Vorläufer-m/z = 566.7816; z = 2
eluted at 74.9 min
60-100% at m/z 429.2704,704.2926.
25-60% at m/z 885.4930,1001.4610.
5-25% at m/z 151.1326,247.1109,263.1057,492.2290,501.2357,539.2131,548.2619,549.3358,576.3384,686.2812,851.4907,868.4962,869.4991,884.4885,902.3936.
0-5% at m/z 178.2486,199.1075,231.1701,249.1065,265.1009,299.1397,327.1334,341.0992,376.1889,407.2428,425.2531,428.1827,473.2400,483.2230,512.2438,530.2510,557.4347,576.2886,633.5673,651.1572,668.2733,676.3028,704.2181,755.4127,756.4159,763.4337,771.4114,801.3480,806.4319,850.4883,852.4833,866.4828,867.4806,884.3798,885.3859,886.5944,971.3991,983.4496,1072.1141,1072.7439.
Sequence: YYTEFPTVL - almost certain
Modified residues: none; Formula: C56H77N9O16; Calculated monoisotopic mass: 1131.5488 Da; Precursor error: -0.2 ppm; Explained intensity: 57%; Cleavages seen: 7 of 8; Precursor neutral mass: 1131.549 Da; Order taken from the database: none
Matched peaks: 199.1075 is PT internal; 231.1701 is y2; 299.1397 is a2; 327.1334 is b2; 428.1827 is b3; 429.2704 is y4; 539.2131 is b4-H2O; 576.3384 is y5; 686.2812 is b5-H2O; 704.2926 is b5; 801.3480 is b6; 806.4319 is y7; 884.3798 is b7-H2O; 885.3859 is b7-H2O iso1; 902.3936 is b7; 983.4496 is b8-H2O; 1001.4610 is b8

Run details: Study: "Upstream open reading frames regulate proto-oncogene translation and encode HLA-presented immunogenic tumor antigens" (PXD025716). Species sampled: Homo sapiens. Sample details: material: CD34-enriched hematopoietic progenitor cells from mobilized blood; clinical group: benign (no hematological malignancy); extract: HLA class I peptides (W6/32 immunoaffinity); method: nano-LC-MS/MS, Orbitrap Fusion Lumos, CID, positive. Take into account that no protease digestion was applied to these peptides. The experiment used CID for fragmentation.